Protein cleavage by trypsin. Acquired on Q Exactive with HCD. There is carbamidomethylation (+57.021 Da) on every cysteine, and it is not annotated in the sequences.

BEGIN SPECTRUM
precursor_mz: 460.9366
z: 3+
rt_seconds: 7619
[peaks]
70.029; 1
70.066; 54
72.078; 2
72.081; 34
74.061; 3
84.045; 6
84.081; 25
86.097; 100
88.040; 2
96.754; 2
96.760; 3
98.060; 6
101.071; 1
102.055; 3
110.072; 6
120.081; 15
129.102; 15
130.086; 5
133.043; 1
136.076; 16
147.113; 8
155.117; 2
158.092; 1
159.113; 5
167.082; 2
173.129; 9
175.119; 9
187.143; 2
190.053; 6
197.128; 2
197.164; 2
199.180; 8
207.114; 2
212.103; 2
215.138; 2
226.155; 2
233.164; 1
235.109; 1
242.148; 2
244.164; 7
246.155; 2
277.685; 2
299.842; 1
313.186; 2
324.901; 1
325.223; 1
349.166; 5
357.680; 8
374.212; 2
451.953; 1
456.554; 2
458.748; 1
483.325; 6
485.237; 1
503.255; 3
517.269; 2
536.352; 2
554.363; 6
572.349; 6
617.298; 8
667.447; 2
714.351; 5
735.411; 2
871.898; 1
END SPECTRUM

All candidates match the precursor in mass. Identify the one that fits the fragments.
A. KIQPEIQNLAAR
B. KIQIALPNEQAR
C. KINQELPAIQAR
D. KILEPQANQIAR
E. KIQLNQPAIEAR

Best fit: B

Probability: 0.99
Annotated peaks: y_1 at 175.119, y_2 at 246.155, y_3 at 374.212, y_4 at 503.255, y_5 at 617.298, y_6 at 714.351, y_6^2 at 357.680, b_4 at 483.325, b_5 at 554.363, b_5^2 at 277.685, b_6 at 667.447, y_1-17 at 158.092, y_6-17^2 at 349.166, b_4-18^2 at 233.164, b_5-18 at 536.352, b_6-18^2 at 325.223, int(PN) at 212.103, int(IQ) at 242.148, int(QIA) at 313.186, immonium P at 70.066, immonium E-18 at 84.045, immonium K-17 at 84.081, immonium L/I at 86.097, immonium Q at 101.071, immonium E at 102.055